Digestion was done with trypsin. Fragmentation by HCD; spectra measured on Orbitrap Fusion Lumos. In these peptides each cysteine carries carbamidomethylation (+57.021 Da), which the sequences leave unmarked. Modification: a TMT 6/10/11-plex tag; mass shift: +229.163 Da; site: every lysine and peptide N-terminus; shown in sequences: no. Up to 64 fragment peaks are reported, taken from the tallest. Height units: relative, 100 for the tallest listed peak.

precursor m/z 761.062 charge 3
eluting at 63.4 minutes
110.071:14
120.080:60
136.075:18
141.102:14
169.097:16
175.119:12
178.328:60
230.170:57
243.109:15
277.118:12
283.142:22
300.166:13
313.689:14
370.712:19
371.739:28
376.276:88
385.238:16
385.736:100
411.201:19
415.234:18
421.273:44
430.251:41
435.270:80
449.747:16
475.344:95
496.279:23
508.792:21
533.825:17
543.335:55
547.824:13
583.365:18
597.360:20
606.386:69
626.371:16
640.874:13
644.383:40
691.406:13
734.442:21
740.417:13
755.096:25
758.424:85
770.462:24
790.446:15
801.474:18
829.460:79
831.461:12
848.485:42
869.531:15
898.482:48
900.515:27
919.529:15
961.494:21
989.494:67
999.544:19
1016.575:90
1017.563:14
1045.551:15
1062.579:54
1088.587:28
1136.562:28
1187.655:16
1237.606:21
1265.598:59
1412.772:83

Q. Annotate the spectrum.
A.
376.276,y1 +K
475.344,y2 +V
606.386,y3 +M
734.442,y4 +Q
848.485,y5 +N
919.529,y6 +A
1016.575,y7 +P
508.792,y7++
430.251,b2 +AE
543.335,b3 +I
644.383,b4 +T
758.424,b5 +N
829.460,b6 +A
989.494,b7 +C
1136.562,b8 +F
1265.598,b9 +E
831.461,y5-NH3
999.544,y7-NH3
626.371,b4-H2O
740.417,b5-H2O
961.494,a7
1237.606,a9
141.102,int(PA-CO)
169.097,int(PA)
243.109,int(NQ)
277.118,int(FE)
283.142,int(PAN)
411.201,int(PANQ)
120.080,imm F
230.170,cleaved tag

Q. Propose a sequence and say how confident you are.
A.
1. AEITNACFEPANQMVK, 99%

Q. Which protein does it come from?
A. Tubulin alpha-1A chain (TUBA1A, Q71U36), residues 289 to 304; the same sequence is also encoded elsewhere (other genes: 5).

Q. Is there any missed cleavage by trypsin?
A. None were missed.